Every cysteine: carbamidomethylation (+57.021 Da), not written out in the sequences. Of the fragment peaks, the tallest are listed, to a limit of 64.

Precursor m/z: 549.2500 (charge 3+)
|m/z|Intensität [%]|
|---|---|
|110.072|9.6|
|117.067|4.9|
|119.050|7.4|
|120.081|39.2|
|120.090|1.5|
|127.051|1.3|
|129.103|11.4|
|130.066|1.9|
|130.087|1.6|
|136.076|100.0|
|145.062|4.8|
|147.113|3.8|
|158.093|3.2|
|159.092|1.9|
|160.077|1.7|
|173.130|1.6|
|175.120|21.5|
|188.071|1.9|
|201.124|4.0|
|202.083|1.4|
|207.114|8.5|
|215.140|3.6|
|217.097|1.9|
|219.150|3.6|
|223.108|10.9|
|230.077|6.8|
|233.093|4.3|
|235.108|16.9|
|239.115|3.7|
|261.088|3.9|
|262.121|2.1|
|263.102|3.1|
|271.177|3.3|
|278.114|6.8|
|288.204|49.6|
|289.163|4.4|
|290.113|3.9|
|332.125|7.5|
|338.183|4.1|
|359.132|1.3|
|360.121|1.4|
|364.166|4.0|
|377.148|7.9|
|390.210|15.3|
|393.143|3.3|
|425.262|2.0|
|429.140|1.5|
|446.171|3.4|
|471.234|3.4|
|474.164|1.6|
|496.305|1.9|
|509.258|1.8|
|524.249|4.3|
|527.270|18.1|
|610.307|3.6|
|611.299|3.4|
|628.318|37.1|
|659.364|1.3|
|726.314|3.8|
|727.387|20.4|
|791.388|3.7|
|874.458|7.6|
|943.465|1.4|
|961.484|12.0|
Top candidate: GSYN(+0.98)DFSFVTHTNR (confidence 65%); else GSYNDFSFVTHTNR at M+1 (confidence 30%)
A deamidated peptide is hard to tell from a heavier isotope of the unmodified one.
Peak labels, taking the likeliest candidate:
| m/z | ion |
|---|---|
| 136.076 | imm(Y) |
| 120.081 | imm(F) |
| 628.318 | y5 |
| 175.120 | y1 |
| 727.387 | y6 |
| 527.270 | y4 |
| 235.108 | int. FS |
| 390.210 | y3 |
| 961.484 | y8 |
| 110.072 | imm(H) |
| 207.114 | int. FS-CO |
| 874.458 | y7 |
| 117.067 | a2 |
| 145.062 | b2 |
| 289.163 | y2 |
| 338.183 | int. VTH |
| 201.124 | int. VT |
| 290.113 | b3-H2O |
| 239.115 | int. TH |
| 610.307 | y5-H2O |
| 158.093 | y1-NH3 |
| 263.102 | int. DF |
| 217.097 | int. FS-H2O |
| 509.258 | y4-H2O |
| 173.130 | int. VT-CO |
| 127.051 | b2-H2O |

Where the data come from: The sample was taken from Homo sapiens. The peptides come from proteins digested with trypsin. How were the ions fragmented? By HCD.